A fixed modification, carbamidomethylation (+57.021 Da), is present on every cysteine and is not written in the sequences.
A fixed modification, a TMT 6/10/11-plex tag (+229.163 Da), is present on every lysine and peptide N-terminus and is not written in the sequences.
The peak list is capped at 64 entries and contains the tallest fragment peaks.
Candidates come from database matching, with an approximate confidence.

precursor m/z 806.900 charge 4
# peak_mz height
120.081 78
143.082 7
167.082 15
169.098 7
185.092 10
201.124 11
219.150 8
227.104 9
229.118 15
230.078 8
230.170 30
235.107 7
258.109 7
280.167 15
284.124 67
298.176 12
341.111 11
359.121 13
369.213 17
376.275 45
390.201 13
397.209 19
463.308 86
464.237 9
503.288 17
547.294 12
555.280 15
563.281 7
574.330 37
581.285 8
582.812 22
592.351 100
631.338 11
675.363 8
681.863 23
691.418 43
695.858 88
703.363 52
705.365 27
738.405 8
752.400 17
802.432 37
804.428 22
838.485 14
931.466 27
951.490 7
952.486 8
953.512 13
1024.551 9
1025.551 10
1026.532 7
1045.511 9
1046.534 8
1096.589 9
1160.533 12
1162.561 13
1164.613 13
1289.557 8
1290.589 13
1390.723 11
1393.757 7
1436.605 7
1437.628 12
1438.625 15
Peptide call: CIAEVENDEM[+15.9949]PADLPSLAADFVESK
Assignment confidence: 75%
Close rivals: CIAEVENDEMPADLP[+15.9949]SLAADFVESK 15%; CIAEVENDEMP[+15.9949]ADLPSLAADFVESK 10%
Too few site-determining ions to place the modification firmly.
Taxon: Homo sapiens
Measured neutral mass: 3223.571 Da
Marked peaks under the best match: 120.081 -> Imm-F; 143.082 -> int AA; 167.082 -> int PS-H2O; 169.098 -> int PA; 185.092 -> int PS; 201.124 -> int SL; 229.118 -> int EV; 230.078 -> int ND; 230.170 -> cleaved tag; 258.109 -> int AAD; 280.167 -> int LPS-H2O; 284.124 -> int PAD; 298.176 -> int LPS; 341.111 -> int END-H2O; 359.121 -> int END; 369.213 -> int PSLA; 376.275 -> y1+; 390.201 -> b1+; 397.209 -> int PADL; 463.308 -> y2+; 503.288 -> b2+; 555.280 -> int PSLAAD; 592.351 -> y3+; 691.418 -> y4+; 703.363 -> b4+; 802.432 -> b5+; 838.485 -> y5+; 931.466 -> b6+; 953.512 -> y6+; 1024.551 -> y7+; 1025.551 -> y7+ M+1; 1045.511 -> b7+

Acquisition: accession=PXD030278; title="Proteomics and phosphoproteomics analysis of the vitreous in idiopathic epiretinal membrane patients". Taxonomy: Homo sapiens. The digestion used trypsin. Note that the data were acquired on Orbitrap Exploris 480 with HCD fragmentation.